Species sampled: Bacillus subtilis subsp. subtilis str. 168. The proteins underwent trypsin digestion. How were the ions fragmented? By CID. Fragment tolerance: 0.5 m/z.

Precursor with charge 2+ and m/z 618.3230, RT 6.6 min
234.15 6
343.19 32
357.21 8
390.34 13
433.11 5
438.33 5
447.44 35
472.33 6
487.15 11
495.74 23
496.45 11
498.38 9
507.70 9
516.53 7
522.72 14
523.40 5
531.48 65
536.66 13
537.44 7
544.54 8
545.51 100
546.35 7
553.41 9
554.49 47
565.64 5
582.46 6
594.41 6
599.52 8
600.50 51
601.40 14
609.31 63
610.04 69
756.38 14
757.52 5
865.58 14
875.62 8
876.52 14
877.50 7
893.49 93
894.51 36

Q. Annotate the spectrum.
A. y3 = 343.19; y5 = 594.41; y8 = 894.51; y9++ = 516.53; b4 = 498.38; b7 = 756.38; b8 = 893.49; b9++ = 495.74; b8-H2O = 875.62; y8-H2O or b8-NH3 = 876.52; precursor-H2O++ = 609.31; b7 iso1 = 757.52

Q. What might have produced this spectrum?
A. {"FGHRGSNHPVK": "secure"}

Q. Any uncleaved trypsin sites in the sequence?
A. The missed-cleavage count is 1, with no cut after R4.

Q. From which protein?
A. Carbamoyl phosphate synthase pyrimidine-specific small chain (pyrAA, P25993), residues 265 to 275.